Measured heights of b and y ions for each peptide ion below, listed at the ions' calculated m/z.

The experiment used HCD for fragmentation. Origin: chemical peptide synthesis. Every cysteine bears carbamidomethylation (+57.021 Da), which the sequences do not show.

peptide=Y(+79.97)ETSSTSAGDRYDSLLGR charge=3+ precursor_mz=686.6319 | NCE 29
175.119 / 100 <y1>
373.080 / 1801 <b2>
474.127 / 800 <b3>
490.270 / 500 <y8 2+>
545.341 / 400 <y5>
576.294 / 600 <y10 2+>
611.812 / 700 <y11 2+>
655.328 / 1600 <y12 2+>
705.852 / 2000 <y13 2+>
749.368 / 3999 <y14 2+>
792.884 / 5000 <y15 2+>
843.408 / 10000 <y16 2+>
907.929 / 500 <y17 2+>

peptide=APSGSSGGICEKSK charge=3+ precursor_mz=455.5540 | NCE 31
147.113 / 1126 <y1>
169.097 / 2126 <b2>
234.145 / 1250 <y2>
256.129 / 375 <b3>
326.160 / 1751 <y5 2+>
362.240 / 1126 <y3>
382.702 / 500 <y6 2+>
411.213 / 625 <y7 2+>
439.724 / 1126 <y8 2+>
483.240 / 2001 <y9 2+>
491.282 / 1500 <y4>
526.756 / 1876 <y10 2+>
555.266 / 3501 <y11 2+>
598.782 / 10000 <y12 2+>
601.258 / 1126 <b8>
647.309 / 2251 <y13 2+>
651.313 / 5751 <y5>
714.342 / 125 <b9>
764.397 / 625 <y6>
821.419 / 875 <y7>
878.440 / 1500 <y8>
965.472 / 875 <y9>
1052.504 / 250 <y10>
1109.526 / 250 <y11>
1196.558 / 250 <y12>

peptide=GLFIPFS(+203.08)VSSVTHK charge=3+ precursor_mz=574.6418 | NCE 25
147.113 / 400 <y1>
171.113 / 1801 <b2>
318.181 / 10000 <b3>
431.265 / 2000 <b4>
646.330 / 4299 <y10 2+>
658.352 / 1400 <y6>
702.872 / 1200 <y11 2+>
757.420 / 400 <y7>
776.406 / 400 <y12 2+>
1291.653 / 300 <y10>